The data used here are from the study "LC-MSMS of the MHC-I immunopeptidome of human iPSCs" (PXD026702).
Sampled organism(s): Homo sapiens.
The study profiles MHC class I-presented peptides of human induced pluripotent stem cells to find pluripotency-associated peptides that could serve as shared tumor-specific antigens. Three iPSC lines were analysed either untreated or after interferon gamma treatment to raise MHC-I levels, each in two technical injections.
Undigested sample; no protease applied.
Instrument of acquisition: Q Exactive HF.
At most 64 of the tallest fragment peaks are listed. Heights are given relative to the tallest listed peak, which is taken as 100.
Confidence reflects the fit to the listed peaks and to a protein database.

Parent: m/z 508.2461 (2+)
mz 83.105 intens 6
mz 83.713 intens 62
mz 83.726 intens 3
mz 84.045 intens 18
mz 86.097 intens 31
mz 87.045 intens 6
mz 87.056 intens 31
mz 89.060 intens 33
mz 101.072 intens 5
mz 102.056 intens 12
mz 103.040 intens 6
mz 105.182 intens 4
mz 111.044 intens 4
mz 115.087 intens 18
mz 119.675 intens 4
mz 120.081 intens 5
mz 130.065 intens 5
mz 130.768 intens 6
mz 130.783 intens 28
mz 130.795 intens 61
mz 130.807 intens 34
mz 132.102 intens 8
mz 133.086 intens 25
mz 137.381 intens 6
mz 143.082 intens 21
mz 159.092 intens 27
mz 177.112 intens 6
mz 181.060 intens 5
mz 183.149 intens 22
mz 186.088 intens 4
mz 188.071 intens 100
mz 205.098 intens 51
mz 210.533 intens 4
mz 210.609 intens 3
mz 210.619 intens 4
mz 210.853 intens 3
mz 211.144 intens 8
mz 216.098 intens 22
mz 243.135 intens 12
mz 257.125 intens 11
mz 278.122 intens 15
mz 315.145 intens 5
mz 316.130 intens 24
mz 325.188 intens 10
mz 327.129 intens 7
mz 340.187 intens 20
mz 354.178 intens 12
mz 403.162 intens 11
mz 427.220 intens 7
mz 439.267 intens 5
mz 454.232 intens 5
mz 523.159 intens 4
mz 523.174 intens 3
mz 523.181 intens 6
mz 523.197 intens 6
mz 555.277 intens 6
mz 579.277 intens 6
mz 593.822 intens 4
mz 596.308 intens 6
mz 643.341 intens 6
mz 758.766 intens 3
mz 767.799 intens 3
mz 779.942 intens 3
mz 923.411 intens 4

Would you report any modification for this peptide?
No modifications to list.

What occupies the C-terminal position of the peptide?
Tryptophan (W).

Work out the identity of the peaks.
205.10: y1 +W
143.08: b2 +AA
257.13: b3 +N
354.18: b4 +P
596.31: b6 +IE
315.15: y2-H2O
316.13: y2-NH3
403.16: y3-NH3
579.28: b6-NH3
115.09: a2
325.19: internal NPI
340.19: internal PIE
427.22: internal PIES
454.23: internal NPIE
555.28: internal PIESQ
84.05: imm E-H2O
86.10: imm L/I
87.06: imm N
101.07: imm Q
102.06: imm E
159.09: imm W

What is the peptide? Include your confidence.
AANPIESQW [confident, 99%]